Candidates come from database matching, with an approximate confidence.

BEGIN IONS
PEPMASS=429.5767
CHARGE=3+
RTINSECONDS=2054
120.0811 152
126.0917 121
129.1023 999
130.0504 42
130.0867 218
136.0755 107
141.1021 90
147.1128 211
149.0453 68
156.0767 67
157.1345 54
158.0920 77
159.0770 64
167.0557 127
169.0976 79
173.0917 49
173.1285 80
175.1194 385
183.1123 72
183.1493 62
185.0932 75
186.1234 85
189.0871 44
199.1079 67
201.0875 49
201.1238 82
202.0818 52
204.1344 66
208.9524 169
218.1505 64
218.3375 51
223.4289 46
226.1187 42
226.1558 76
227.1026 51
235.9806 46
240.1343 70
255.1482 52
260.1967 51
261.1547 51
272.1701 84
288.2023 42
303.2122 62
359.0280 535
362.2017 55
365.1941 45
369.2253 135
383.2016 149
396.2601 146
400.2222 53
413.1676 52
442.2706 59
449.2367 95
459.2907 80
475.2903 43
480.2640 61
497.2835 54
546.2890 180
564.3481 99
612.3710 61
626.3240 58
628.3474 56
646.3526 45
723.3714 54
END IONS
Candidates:
#1 KGPLPAPEQPPR [99%]
Modifications: none
Calculated monoisotopic mass: 1285.7143 Da
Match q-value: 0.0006
Neutral mass: 1285.708 Da
Labelled peaks: [(175.1194, "y1"), (396.2601, "b4"), (369.2253, "y3"), (564.3481, "b6"), (186.1234, "b2"), (272.1701, "y2"), (169.0976, "b2-NH3"), (158.0920, "y1-NH3"), (480.2640, "y4-NH3"), (626.3240, "y5"), (497.2835, "y4"), (723.3714, "y6"), (255.1482, "y2-NH3")]

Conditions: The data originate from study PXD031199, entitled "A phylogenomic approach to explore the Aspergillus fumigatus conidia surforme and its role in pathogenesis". Sample conditions: material: conidial surface peptides (trypsin shaving); medium: potato dextrose agar. Proteolysis was carried out with trypsin. Tandem mass spectra were obtained on Q Exactive HF.